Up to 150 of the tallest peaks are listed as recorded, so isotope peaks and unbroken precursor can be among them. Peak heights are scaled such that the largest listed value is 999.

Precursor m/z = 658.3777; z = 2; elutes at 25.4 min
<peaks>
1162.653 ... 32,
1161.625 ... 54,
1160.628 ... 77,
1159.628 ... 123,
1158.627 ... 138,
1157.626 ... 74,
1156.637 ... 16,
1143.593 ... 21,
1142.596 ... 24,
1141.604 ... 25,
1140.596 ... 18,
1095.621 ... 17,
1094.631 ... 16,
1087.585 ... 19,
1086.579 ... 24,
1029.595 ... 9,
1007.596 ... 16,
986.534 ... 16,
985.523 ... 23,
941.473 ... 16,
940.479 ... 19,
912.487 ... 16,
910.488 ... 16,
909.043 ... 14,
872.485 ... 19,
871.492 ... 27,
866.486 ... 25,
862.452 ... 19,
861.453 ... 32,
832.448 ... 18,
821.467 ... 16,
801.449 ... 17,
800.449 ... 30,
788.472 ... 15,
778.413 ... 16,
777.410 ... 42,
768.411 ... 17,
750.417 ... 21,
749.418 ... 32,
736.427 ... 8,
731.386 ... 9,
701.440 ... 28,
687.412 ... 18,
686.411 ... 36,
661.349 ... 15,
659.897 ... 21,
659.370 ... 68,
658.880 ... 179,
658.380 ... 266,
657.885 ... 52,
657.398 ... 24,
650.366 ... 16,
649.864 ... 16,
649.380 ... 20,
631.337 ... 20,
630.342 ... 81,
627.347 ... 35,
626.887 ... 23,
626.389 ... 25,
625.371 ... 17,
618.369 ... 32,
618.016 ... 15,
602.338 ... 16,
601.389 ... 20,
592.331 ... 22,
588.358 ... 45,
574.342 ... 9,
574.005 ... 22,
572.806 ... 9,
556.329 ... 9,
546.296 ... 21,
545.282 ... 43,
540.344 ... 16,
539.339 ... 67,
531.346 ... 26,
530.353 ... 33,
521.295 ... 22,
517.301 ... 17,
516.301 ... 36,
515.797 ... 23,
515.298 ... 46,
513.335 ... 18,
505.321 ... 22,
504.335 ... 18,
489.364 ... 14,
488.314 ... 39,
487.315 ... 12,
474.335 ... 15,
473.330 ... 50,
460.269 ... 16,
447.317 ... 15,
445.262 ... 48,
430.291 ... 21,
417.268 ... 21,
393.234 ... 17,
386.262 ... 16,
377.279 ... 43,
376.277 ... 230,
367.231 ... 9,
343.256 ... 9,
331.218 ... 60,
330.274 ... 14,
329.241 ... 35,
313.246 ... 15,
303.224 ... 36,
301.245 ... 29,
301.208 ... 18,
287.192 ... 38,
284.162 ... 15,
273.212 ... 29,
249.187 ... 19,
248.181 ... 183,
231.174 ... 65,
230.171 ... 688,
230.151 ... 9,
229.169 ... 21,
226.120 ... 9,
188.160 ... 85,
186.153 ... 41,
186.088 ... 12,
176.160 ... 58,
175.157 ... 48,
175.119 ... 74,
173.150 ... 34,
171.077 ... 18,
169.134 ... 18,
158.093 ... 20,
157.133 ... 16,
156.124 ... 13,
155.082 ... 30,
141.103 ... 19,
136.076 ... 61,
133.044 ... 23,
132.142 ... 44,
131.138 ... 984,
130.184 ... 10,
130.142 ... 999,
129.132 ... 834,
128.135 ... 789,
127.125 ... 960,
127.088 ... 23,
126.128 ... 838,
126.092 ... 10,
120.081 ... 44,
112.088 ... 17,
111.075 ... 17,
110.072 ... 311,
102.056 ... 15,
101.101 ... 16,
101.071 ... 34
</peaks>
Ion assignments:
y1 +K(tmt) 376.277
y2 +Y 539.339
y3 +F 686.411
y4 +N 800.449
y5 +A 871.492
y6 +N 985.523
b1 +(tmt)-T 331.218
b2 +N 445.262
b4 +AN 630.342
b5 +F 777.410
b6 +Y 940.479
a1 303.224
a2 417.268
a5 749.418
p-H2O++ 649.380
p-NH3++ 649.864
p++ 658.380
imm F 120.081
imm Y 136.076
tag ion 230.171
reporter 126.128
reporter 127.125
reporter 128.135
reporter 129.132
reporter 130.142
reporter 131.138
reporter 13C 132.142
tag ion 13C 231.174
y1 13C 377.279
y2 13C 540.344
p-NH3++ 13C 650.366
p++ 13C 658.880
y3 13C 687.412
a5 13C 750.417
b5 13C 778.413
y4 13C 801.449
y6 13C 986.534
Candidates, best first: {"(tmt)-TNANFYK(tmt)": "99%"}
PTMs: a TMT 6/10/11-plex tag on the N-terminus and a TMT 6/10/11-plex tag on K7 | Bonds covered: 6 of 6 | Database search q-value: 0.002 | Source protein: Dual specificity protein phosphatase 3 (DUSP3, P51452) | Location: 73-79 | Organism: Homo sapiens | Stretches of unproven order: none

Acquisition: Sample source (organism): Homo sapiens. Recorded for this sample: run type: fraction series; material: synovial tissue; mixed groups: rheumatoid arthritis pools and osteoarthritis pools; extract: high pH reversed-phase peptide fraction. Enzyme: trypsin. Which instrument and fragmentation? Q Exactive and HCD.